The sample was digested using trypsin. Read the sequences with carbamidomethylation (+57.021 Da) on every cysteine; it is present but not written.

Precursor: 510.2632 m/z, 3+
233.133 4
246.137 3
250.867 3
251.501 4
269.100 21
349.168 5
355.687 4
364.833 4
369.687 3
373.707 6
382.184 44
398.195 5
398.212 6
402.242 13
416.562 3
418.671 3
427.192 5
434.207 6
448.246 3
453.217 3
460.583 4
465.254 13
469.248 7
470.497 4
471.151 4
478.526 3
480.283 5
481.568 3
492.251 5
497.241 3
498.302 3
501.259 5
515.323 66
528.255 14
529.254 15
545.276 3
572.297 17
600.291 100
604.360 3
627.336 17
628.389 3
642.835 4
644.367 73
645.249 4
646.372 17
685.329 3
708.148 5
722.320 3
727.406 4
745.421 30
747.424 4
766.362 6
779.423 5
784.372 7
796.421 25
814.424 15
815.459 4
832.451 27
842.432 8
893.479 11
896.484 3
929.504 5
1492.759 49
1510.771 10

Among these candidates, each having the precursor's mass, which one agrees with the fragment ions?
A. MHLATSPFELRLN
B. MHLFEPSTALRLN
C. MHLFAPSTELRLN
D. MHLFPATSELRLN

C, i.e. MHLFAPSTELRLN. Matches (b and y ions) = 5 for A, 4 for B, 11 for C and 6 for D.

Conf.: secure, 99%
Labelled peaks:
269.100  b2
349.168  b6^2
382.184  b3
398.212  int(HLF)
402.242  y3
434.207  b8-H2O^2
465.254  y8^2
469.248  int(HLFA)
492.251  y9-NH3^2
498.302  y4-NH3
501.259  a4
515.323  y4
529.254  b4
572.297  a5
600.291  b5
627.336  y5-NH3
644.367  y5
727.406  y6-H2O
745.421  y6
766.362  b7-H2O
784.372  b7
814.424  y7-H2O
832.451  y7
929.504  y8